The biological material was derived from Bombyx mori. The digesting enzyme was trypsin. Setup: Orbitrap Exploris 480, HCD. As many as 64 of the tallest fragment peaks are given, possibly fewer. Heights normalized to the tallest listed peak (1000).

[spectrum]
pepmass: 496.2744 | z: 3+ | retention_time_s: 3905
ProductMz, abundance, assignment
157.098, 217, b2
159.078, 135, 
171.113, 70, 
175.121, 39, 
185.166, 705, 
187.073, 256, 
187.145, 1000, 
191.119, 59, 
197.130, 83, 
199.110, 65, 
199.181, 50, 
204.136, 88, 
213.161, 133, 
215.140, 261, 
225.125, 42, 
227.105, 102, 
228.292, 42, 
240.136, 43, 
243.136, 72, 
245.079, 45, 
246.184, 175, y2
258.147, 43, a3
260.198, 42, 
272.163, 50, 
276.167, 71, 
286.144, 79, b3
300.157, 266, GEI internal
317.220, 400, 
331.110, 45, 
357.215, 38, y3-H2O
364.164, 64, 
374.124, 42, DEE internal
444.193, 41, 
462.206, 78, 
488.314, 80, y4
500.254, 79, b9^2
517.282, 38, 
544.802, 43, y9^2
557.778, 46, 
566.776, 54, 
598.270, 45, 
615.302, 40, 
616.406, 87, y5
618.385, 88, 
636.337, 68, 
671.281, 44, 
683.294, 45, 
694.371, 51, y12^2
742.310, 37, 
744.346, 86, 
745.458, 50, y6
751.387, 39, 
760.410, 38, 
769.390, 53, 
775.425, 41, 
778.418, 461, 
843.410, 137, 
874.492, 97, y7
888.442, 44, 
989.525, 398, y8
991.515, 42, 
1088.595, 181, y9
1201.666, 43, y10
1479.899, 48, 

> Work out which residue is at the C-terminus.
The residue is lysine (K).

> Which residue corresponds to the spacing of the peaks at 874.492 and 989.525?
The spacing of 115.033 matches aspartate (D), whose residue mass is 115.027.

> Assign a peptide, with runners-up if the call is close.
  VGEIVDEEKLEVK (99%)

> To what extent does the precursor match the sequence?
Referenced to the computed m/z of 496.2715, the error is +5.9 ppm.

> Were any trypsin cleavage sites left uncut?
The number of missed sites is 1: after K9.